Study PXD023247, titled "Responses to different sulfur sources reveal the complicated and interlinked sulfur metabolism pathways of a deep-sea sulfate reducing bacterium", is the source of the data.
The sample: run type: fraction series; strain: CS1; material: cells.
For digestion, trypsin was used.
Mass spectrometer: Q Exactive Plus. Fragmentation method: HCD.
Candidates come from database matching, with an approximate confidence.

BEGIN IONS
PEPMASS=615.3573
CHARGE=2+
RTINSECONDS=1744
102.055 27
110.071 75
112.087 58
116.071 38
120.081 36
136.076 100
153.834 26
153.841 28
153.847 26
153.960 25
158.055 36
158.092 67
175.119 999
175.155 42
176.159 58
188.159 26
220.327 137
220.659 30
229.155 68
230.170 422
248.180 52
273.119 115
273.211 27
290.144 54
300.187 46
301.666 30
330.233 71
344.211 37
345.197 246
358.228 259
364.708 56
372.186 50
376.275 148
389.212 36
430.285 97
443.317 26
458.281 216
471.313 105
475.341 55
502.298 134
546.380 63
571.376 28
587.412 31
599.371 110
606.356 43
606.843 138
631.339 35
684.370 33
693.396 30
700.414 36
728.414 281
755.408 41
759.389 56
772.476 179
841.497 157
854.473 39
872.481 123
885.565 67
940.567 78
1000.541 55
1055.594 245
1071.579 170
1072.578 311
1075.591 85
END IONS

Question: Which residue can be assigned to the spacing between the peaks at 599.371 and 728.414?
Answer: The separation is 129.043, consistent with glutamate (E) at residue mass 129.043.

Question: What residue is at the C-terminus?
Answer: Arginine, written R.

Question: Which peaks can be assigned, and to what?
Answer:
175.119 → y1
290.144 → y2
389.212 → y3
502.298 → y4
631.339 → y5
872.481 → y7
358.228 → b1
471.313 → b2
599.371 → b3
728.414 → b4
841.497 → b5
940.567 → b6
1055.594 → b7
158.092 → y1-NH3
273.119 → y2-NH3
372.186 → y3-NH3
854.473 → y7-H2O
330.233 → a1
443.317 → a2
571.376 → a3
700.414 → a4
606.356 → parent-H2O 2+
606.843 → parent-NH3 2+
102.055 → E immonium
112.087 → R-NH3 immonium
230.170 → whole tag

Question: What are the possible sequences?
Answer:
  (+229.16)-QLQELVDR, secure, 99%

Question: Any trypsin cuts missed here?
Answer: No missed sites.

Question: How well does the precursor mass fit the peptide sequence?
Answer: The error is +1.8 ppm relative to the theoretical m/z of 615.3562.

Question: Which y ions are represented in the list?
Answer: y1, y2, y3, y4, y5 and y7.

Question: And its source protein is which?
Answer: Polysaccharide chain length determinant protein, PEP-CTERM locus subfamily (E8L03_01685, A0ABX6NAU2), residues 362 to 369; the same sequence is also encoded elsewhere (other genes: 1).